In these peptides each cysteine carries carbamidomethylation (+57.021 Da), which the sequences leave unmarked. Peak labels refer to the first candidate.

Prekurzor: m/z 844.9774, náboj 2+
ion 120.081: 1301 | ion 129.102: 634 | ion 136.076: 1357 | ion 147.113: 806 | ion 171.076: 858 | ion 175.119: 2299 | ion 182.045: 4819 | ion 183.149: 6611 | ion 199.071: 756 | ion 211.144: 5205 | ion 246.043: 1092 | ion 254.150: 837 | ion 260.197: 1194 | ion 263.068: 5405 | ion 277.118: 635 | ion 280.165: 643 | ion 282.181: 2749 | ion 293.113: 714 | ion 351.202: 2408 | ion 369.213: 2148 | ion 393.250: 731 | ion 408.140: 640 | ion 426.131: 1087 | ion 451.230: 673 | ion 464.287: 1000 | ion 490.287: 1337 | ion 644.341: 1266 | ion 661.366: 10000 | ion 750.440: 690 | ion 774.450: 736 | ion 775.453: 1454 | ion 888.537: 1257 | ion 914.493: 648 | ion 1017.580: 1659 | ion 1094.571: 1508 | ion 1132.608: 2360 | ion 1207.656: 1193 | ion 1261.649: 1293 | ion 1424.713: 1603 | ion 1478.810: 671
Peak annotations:
183.15 → a2
211.14 → b2
282.18 → b3
351.20 → b4-H2O
369.21 → b4
1094.57 → y9
490.29 → y4
120.08 → Imm-F
260.20 → y2
1207.66 → y10
464.29 → b5-H2O
147.11 → y1
750.44 → y6
1478.81 → y13
129.10 → y1-H2O
Ranked matches: {"PLASILSQEFITELK": "99%"}
Modifications: none; Chemical formula: C78H129N17O24; Monoisotopic mass: 1687.9396 Da; Mass error: +0.4 ppm; Share of listed intensity explained: 40%; Bonds covered: 9 of 14; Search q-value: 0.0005; Source protein: Uncharacterized protein LOC118276642 (LOC118276642, A0A9R0DYB3); Neutral mass: 1687.940 Da; Order taken from the database: P1-L2, S7-E9, F10-I11, T12-E13

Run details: The study's record names Spodoptera frugiperda and Trichoplusia ni. The sample: strain: Sf21; material: cells; extract: tryptic peptides, high pH reversed-phase prefractionated; method: MaxQuant Andromeda peak list, HCD FTMS. Peptides were generated by digestion with trypsin. Where isotope peaks gave a fragment's charge, it was converted to its singly charged m/z.